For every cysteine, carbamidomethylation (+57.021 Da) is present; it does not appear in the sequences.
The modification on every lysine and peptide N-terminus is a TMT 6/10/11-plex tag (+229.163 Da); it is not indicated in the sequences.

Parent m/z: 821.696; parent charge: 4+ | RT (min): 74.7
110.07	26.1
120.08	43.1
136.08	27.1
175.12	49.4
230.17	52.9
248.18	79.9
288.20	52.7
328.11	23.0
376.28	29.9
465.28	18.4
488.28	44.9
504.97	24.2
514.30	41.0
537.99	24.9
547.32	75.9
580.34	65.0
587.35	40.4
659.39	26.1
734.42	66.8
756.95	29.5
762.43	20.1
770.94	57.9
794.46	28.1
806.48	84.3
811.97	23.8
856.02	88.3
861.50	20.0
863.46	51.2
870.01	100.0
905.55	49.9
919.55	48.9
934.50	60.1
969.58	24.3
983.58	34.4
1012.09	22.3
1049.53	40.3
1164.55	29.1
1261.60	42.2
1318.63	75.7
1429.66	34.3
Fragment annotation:
* 120.08 = imm F
* 175.12 = y1
* 230.17 = intact tag
* 288.20 = y2
* 328.11 = int(PDD)
* 465.28 = b10(3+)
* 488.28 = y4
* 514.30 = b11(3+)
* 547.32 = b12(3+)
* 580.34 = b13(3+)
* 587.35 = y5
* 734.42 = y6
* 762.43 = b11-NH3(2+)
* 770.94 = b11(2+)
* 811.97 = b12-NH3(2+)
* 861.50 = b13-NH3(2+)
* 863.46 = y7
* 870.01 = b13(2+)
* 919.55 = b14(2+)
* 934.50 = y8
* 983.58 = b15(2+)
* 1012.09 = b16(2+)
* 1049.53 = y9
* 1164.55 = y10
* 1261.60 = y11
* 1318.63 = y12
* 1429.66 = y13-NH3
Likeliest peptide: SIREQRPSLPFVVVQGPDDAEFVAELR
Certainty: confident
Could also be: none
Modifications: only the fixed ones
Calculated mass: 3282.7564 Da
Bonds covered: 16 of 26
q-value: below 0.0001
Measured neutral mass: 3282.755 Da
Residues the ladder does not order: S1-P10, A24-E25

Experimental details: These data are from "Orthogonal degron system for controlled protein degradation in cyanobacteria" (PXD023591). The material is from Synechococcus elongatus PCC 7942 = FACHB-805. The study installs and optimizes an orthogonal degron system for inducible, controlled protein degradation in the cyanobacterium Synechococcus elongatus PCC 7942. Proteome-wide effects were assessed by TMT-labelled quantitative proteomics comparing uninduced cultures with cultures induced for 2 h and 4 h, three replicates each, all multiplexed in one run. Acetone precipitation, TFE-assisted reduction/alkylation, trypsin/LysC digestion, C18 StageTip cleanup, TMT labelling and pooling; nanoLC C18 125-min gradient on Q Exactive HF-X, top-15 HCD DDA. The sample was digested using trypsin.